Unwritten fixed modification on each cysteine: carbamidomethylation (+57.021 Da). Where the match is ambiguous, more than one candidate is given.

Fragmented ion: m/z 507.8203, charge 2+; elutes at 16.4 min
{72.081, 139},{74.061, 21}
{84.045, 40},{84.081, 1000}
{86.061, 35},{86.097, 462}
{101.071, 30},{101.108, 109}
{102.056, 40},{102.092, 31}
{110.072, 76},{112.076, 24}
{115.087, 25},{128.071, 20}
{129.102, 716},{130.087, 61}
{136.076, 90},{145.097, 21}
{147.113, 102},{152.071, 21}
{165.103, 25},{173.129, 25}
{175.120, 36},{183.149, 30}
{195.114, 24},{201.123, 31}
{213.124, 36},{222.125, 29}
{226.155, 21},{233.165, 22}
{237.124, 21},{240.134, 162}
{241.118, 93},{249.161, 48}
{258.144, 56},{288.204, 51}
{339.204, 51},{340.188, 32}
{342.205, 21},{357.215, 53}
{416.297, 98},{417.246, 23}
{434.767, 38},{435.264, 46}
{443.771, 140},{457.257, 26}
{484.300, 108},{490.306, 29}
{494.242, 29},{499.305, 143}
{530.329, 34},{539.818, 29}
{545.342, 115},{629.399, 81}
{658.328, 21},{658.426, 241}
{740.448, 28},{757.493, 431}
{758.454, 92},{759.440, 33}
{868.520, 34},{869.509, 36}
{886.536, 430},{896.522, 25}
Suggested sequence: KEVLELRK
Conf.: confident, 99%
Molecular formula: C45H83N13O13; Calculated monoisotopic mass: 1013.6233 Da; Precursor mass error: +2.7 ppm; Matched intensity: 78%; Backbone bonds with an ion: 6 of 7; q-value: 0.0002; Protein's organism: Anaerostipes caccae; Order not fixed by the main ion series: L6-R7
Peaks accounted for: imm K-NH3 (84.081), y1-H2O (129.102), imm L/I (86.097), y6 (757.493), y7 (886.536), y5 (658.426), b2-H2O (240.134), prec-NH3^2+ (499.305), y7^2+ (443.771), imm V (72.081), y4 (545.342), a1 (101.108), y1 (147.113), y3 (416.297), b2-NH3 (241.118), y1-NH3 (130.087), b2 (258.144), b3 (357.215), b3-H2O (339.204), imm E-H2O (84.045), imm E (102.056), b7^2+ (434.767), y7-NH3 (869.509), b7 (868.520), b3-NH3 (340.188), internal EVL (342.205)

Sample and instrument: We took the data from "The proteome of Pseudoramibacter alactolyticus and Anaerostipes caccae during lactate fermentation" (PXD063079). Species in the dataset: Anaerostipes caccae and Pseudoramibacter alactolyticus. Conditions of this sample: material: cells; time: mid-exponential phase. The proteins had been digested by trypsin. The fragmentation method was HCD, and the measurements were made on Q Exactive.